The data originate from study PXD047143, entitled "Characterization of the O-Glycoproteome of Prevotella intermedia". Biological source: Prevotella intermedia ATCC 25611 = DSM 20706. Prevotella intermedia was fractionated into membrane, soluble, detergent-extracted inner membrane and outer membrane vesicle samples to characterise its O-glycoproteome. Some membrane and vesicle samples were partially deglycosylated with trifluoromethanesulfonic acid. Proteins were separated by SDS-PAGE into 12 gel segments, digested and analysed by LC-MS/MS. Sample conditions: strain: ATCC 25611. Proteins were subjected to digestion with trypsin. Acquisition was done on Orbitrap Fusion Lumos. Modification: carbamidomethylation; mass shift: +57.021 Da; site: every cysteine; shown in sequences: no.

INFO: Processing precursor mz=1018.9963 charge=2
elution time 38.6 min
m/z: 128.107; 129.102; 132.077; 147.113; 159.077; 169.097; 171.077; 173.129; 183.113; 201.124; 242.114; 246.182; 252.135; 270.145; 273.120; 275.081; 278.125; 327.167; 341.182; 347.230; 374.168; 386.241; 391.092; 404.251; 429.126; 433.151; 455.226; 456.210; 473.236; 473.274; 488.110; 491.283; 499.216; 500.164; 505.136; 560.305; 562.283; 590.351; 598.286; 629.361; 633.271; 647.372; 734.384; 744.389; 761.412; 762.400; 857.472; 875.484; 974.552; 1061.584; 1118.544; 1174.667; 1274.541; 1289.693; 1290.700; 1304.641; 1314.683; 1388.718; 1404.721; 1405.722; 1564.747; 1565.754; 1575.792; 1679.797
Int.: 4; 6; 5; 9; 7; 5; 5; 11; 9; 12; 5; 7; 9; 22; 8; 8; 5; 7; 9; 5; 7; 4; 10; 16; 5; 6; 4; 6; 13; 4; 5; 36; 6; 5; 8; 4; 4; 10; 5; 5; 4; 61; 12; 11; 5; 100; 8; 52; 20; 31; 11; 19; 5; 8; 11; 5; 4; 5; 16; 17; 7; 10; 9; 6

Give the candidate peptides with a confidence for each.
* VTSANCN[Deamidated]DLSVIDGVSGTVK (secure, 98%)

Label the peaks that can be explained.
762.40 is y8; 647.37 is y7; 875.48 is y9; 491.28 is y5; 1061.58 is y11; 270.15 is b3-H2O; 974.55 is y10; 1174.67 is y12; 1405.72 is y14 isotope; 404.25 is y4; 1404.72 is y14; 473.24 is b5; 201.12 is b2; 744.39 is y8-H2O; 1290.70 is y13 isotope; 173.13 is a2; 590.35 is y6; 391.09 is int. CN[Deamidated]D; 1565.75 is y15 isotope; 147.11 is y1; 341.18 is b4-H2O; 183.11 is b2-H2O; 857.47 is y9-H2O; 273.12 is int. SAN; 275.08 is int. NC; 1289.69 is y13; 505.14 is int. NCN[Deamidated]D; 1564.75 is y15; 246.18 is y2; 374.17 is int. TSAN; 159.08 is int. SA; 433.15 is int. SANC; 456.21 is b5-NH3; 129.10 is y1-H2O; 629.36 is y7-H2O; 347.23 is y3; 386.24 is y4-H2O; 633.27 is b6; 455.23 is b5-H2O; 473.27 is y5-H2O

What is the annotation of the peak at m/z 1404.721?
m/z 1404.721 corresponds to y14, i.e. the last 14 residues (NDLSVIDGVSGTVK), charge 1+.